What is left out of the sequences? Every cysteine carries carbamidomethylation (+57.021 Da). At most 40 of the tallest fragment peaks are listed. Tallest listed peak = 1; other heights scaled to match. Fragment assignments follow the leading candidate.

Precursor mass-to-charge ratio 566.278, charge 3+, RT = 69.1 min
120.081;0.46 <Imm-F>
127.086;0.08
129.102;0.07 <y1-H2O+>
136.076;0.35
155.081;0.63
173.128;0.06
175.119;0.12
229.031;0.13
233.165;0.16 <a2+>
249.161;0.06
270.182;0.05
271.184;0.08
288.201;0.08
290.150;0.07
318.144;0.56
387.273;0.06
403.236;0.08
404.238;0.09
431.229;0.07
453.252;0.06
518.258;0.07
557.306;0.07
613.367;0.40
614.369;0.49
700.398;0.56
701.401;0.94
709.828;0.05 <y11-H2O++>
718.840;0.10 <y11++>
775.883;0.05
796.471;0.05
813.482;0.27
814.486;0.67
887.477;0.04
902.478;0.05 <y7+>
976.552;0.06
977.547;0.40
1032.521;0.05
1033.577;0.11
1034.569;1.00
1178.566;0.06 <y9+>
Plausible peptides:
#1 FLEEFENNLEREK (fairly high, 90%)
Modified residues: none
Calculated monoisotopic mass: 1695.8104 Da
Bond coverage: 3 of 12
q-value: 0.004
Species: Homo sapiens
Order not shown by the fragments: F1-L2, F5-E6, N7-K13

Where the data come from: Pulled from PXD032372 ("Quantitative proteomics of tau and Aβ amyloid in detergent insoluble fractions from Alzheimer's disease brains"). organism=Homo sapiens. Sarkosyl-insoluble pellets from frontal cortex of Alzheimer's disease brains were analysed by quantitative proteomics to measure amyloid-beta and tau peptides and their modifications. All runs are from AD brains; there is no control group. The sample: material: frontal cortex; clinical group: Alzheimer's disease. The protein sample was treated with trypsin for digestion. Mass spectrometer Orbitrap Eclipse, fragmentation HCD.